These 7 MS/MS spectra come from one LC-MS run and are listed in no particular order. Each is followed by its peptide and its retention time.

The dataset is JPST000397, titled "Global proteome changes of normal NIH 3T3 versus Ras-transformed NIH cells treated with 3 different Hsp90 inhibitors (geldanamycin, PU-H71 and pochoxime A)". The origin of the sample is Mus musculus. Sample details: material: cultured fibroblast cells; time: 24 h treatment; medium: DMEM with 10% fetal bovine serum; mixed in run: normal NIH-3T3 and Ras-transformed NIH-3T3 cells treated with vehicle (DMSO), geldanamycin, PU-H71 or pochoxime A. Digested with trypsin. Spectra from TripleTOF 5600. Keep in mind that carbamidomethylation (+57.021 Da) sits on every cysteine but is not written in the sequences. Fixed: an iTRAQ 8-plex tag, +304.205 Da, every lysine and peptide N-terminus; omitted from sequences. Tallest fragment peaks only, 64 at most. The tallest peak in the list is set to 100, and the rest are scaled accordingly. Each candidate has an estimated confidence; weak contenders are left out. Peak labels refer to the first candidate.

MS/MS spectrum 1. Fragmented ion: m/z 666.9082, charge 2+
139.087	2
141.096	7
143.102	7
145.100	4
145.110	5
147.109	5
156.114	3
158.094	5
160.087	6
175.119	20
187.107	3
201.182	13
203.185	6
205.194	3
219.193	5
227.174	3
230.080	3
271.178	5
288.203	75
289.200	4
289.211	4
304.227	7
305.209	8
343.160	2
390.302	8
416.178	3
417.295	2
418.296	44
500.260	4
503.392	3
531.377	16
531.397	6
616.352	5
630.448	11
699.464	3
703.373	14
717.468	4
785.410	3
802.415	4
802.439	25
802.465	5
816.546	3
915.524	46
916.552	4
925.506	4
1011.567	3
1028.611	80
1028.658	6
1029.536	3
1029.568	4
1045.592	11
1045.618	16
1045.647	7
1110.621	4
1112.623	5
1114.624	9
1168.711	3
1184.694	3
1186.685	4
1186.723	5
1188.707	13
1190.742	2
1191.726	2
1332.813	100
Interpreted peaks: 158.094: y1-NH3, 175.119: y1, 187.107: int. VS, 271.178: y2-NH3, 288.203: y2, 343.160: int. NDL, 390.302: a1, 416.178: int. SVND, 418.296: b1, 531.377: b2, 630.448: b3, 699.464: b4-H2O, 703.373: y6, 785.410: y7-NH3, 802.439: y7, 816.546: b5, 915.524: y8, 1045.618: b7, 1332.813: p
Suggested sequence: LIVSVNDLR, confident, 99%
RT (min): 35.5

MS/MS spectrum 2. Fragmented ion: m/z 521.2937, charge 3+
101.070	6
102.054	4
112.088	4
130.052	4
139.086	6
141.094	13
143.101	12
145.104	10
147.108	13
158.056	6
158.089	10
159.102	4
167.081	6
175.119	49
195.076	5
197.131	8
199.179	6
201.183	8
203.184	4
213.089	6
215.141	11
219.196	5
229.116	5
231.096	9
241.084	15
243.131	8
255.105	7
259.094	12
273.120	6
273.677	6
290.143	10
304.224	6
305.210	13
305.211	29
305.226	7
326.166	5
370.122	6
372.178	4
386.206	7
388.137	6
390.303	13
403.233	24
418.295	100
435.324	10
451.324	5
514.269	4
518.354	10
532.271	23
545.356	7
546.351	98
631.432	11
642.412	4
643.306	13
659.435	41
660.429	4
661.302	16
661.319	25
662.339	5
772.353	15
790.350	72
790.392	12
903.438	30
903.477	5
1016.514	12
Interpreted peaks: 101.070: immonium Q, 102.054: immonium E, 112.088: immonium R-NH3, 175.119: y1, 229.116: int. LD, 231.096: int. EE-CO, 243.131: int. LE, 259.094: int. EE, 273.120: y2-NH3, 290.143: y2, 305.211: tag ion, 370.122: int. EEE-H2O, 386.206: y3-NH3, 388.137: int. EEE, 390.303: a1, 403.233: y3, 418.295: b1, 514.269: y4-H2O, 518.354: a2, 532.271: y4, 546.351: b2, 631.432: a3, 642.412: b3-NH3, 643.306: y5-H2O, 659.435: b3, 661.319: y5, 772.353: y6-H2O, 790.350: y6, 903.438: y7, 1016.514: y8
Suggested sequence: IQLLEEELDR, confident, 99%
RT (min): 48.5

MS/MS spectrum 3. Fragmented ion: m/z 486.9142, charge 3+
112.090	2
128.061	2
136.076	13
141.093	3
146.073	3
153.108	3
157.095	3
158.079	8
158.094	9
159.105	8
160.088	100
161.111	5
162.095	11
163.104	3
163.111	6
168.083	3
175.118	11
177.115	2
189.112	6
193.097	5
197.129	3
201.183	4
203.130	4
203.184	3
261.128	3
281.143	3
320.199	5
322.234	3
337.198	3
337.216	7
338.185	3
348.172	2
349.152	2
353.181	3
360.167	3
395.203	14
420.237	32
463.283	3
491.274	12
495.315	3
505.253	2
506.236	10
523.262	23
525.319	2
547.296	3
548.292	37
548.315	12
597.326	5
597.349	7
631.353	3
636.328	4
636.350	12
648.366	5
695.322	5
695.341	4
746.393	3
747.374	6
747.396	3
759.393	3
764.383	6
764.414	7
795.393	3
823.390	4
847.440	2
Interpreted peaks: 136.076: immonium Y, 158.094: y1-NH3, 175.118: y1, 338.185: y2, 349.152: int. QGY, 395.203: y3, 420.237: b1, 463.283: a2, 491.274: b2, 505.253: y4-H2O, 506.236: y4-NH3, 523.262: y4, 548.292: b3, 636.350: y5, 695.341: b4, 747.374: y6-NH3, 759.393: b5-CH4SO, 764.414: y6, 795.393: a5, 823.390: b5, 847.440: y7-CH4SO
Suggested sequence: DAGM[Oxidation]QLQGYR, confident, 99%
RT (min): 15.8

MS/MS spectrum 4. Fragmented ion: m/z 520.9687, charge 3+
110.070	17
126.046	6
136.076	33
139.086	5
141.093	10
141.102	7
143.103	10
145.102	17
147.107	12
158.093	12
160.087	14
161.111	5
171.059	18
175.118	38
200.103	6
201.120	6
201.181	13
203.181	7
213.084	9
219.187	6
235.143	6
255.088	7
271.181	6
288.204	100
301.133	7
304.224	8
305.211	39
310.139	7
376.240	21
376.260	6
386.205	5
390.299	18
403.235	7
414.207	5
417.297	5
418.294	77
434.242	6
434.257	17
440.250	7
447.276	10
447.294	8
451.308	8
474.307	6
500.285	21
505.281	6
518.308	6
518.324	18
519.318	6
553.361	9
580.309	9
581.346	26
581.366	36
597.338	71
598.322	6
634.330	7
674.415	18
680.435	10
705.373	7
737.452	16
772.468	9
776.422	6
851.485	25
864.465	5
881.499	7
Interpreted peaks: 136.076: immonium Y, 158.093: y1-NH3, 175.118: y1, 271.181: y2-NH3, 288.204: y2, 310.139: int. PPD, 386.205: y3-NH3, 390.299: a1, 403.235: y3, 418.294: b1, 500.285: y4, 553.361: a2, 580.309: y5-NH3, 581.366: b2, 597.338: y5, 680.435: b3, 737.452: b4, 851.485: b5, 864.465: y8-NH3, 881.499: y8
Suggested sequence: IYVGNLPPDIR, confident, 99%
RT (min): 37.4

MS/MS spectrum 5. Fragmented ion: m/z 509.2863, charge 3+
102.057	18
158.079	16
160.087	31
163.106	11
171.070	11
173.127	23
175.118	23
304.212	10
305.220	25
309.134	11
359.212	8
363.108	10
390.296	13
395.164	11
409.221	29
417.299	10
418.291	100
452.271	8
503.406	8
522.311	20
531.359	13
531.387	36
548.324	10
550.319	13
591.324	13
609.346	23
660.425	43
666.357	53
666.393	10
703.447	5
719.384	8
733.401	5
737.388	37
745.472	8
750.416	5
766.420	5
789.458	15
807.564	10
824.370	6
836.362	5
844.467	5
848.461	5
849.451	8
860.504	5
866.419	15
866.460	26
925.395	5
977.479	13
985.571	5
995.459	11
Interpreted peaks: 175.118: y1, 390.296: a1, 409.221: y3, 418.291: b1, 522.311: y4, 531.387: b2, 591.324: y5-H2O, 609.346: y5, 660.425: b3, 666.357: y6, 719.384: y7-H2O, 737.388: y7, 789.458: b4, 860.504: b5, 977.479: y9-H2O
Suggested sequence: LLEEAGSLFSR, confident, 99%
RT (min): 50.0

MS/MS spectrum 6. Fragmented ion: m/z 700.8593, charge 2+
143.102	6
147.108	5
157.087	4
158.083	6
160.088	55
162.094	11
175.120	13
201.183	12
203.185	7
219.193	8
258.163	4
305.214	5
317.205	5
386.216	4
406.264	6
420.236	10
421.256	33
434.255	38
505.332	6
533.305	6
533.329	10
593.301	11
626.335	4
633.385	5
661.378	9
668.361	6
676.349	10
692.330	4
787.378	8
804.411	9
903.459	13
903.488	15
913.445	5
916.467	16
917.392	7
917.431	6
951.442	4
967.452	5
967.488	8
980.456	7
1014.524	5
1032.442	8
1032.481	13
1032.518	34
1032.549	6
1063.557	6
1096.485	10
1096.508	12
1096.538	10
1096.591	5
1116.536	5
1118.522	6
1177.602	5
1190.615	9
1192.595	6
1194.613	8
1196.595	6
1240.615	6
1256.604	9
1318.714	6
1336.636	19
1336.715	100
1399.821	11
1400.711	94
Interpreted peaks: 175.120: y1, 305.214: tag ion, 406.264: a1, 421.256: y3, 434.255: b1, 505.332: a2, 533.329: b2, 593.301: y5, 633.385: a3, 661.378: b3, 916.467: b6-CH4SO, 967.452: y8, 980.456: b6, 1400.711: p
Suggested sequence: EVQM[Oxidation]GDFVR, confident, 99%
RT (min): 18.5

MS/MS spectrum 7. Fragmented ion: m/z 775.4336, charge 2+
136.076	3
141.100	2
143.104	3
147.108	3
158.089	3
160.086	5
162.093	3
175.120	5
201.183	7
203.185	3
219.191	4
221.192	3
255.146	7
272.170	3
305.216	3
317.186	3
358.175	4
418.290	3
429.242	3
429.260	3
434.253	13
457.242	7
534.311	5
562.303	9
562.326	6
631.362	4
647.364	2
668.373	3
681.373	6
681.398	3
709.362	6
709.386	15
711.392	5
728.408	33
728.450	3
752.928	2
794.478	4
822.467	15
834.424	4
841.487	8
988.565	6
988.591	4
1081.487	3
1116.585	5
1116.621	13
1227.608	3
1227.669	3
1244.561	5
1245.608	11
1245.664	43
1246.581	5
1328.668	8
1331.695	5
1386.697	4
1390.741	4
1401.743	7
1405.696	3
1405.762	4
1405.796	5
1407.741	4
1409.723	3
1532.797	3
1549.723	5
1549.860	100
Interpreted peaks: 136.076: immonium Y, 158.089: y1-NH3, 175.120: y1, 255.146: y2-NH3, 272.170: y2, 358.175: int. PPY, 434.253: b1, 457.242: int. PPYV, 534.311: y4, 562.303: b2, 631.362: y5, 681.398: a3, 709.386: b3, 711.392: y6-NH3, 728.408: y6, 822.467: b4, 841.487: y7, 988.565: y8, 1116.621: y9, 1549.860: p
Suggested sequence: EQFIPPYVPR, confident, 99%
RT (min): 34.0